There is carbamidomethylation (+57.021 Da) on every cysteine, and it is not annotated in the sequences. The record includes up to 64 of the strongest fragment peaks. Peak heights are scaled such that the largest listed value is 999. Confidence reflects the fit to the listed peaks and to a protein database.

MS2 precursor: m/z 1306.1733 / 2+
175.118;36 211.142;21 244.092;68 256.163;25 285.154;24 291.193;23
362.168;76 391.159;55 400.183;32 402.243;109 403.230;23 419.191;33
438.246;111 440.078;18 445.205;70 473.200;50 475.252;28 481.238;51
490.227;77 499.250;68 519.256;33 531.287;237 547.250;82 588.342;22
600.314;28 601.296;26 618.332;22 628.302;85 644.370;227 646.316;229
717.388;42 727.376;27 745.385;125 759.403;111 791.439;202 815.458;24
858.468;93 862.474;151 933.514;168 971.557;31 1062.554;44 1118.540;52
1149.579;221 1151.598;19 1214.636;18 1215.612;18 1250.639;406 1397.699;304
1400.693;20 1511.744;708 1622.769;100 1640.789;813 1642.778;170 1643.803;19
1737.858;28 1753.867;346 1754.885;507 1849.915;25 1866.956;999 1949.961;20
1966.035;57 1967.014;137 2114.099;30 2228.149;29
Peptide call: VGVQDFVLLENFTSEAAFIENLR
Confidence: almost certain
Mods: none; Formula: C119H183N29O37; Matched intensity: 86%; Cleavages seen: 18 of 22; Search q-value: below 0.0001; Protein: Unconventional myosin-Ic (MYO1C, O00159)
Assignments: 1866.956 (y16), 1640.789 (y14), 1511.744 (y13), 1754.885 (y15 M+1), 1250.639 (y11), 1753.867 (y15), 1397.699 (y12), 531.287 (y4), 646.316 (b6), 644.370 (y5), 1149.579 (y10), 791.439 (y6), 933.514 (y8), 862.474 (y7), 745.385 (b7), 402.243 (y3), 1622.769 (y14-H2O), 858.468 (b8), 628.302 (b6-H2O), 490.227 (VQDF internal), 362.168 (DFV internal), 499.250 (b5), 244.092 (QD internal), 1966.035 (y17), 391.159 (QDF internal), 481.238 (b5-H2O), 1062.554 (y9), 717.388 (a7), 175.118 (y1), 419.191 (EAAF internal), 400.183 (GVQD internal), 971.557 (b9), 475.252 (DFVL internal), 727.376 (b7-H2O), 256.163 (b3), 1849.915 (y16-NH3), 285.154 (GVQ internal), 403.230 (AAFI internal), 1949.961 (b18-H2O), 1214.636 (b11)

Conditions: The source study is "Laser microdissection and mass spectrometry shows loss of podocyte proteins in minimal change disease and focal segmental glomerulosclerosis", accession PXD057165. Sampled organism(s): Homo sapiens. Digestion of the proteins employed trypsin. The mass spectrometer was Q Exactive.